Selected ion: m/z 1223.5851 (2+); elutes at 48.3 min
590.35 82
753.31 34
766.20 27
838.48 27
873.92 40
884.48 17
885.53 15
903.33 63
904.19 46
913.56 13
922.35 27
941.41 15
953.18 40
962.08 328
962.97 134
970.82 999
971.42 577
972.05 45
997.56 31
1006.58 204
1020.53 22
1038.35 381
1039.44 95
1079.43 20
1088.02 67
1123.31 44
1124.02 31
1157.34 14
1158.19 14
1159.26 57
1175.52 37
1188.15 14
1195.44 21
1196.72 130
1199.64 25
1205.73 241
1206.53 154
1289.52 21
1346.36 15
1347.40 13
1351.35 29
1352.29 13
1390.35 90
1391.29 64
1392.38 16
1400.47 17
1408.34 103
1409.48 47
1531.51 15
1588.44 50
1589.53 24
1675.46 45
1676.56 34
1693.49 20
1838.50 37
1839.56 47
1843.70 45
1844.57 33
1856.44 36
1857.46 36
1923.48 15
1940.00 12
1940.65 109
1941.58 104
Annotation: y6 at 590.35, y14++ at 766.20, y17++ at 873.92, y18++ at 922.35, y19-H2O++ at 962.08, y19++ at 970.82, y20++ at 1006.58, y10 at 1038.35, y10 isotope at 1039.44, y21++ at 1088.02, y22++ at 1123.31, y11 at 1175.52, y12 at 1289.52, b14-H2O at 1390.35, b14 at 1408.34, b14 isotope at 1409.48, y15 at 1588.44, y15 isotope at 1589.53, b17 at 1693.49, b18-H2O at 1838.50, b18-NH3 at 1839.56, y18 at 1843.70, y18 isotope at 1844.57, b18 at 1856.44, b18 isotope at 1857.46, y19 at 1940.65, y19 isotope at 1941.58
Peptide candidates:
1. EAAYAPPASGNQNHPGMYPVSGPK(+6.02) - 99%
Modified residues: a heavy SILAC label on K24 | Formula: C101[13C]6H158N30O34S | Monoisotopic mass: 2445.1479 Da | Precursor error: +3.2 ppm | Explained intensity: 60% | Bonds covered: 13 of 23 | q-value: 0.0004 | From protein: Lipoma-preferred partner homolog (Lpp, Q8BFW7) | Order taken from the database: E1-A2, A8-S9, N11-Q12, P15-M17, P19-K24

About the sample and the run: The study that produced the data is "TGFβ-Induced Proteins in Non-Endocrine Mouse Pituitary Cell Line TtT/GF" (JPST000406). Sample: Mus musculus. The sample: strain: TtT/GF; material: cultured cells; silac mix: vehicle (light) and SB431542 TGFβ receptor I inhibitor (heavy); fraction: fraction 15. Protease used: trypsin. Instrument: LTQ Orbitrap. MS2 resolution: low (0.5 m/z tolerance).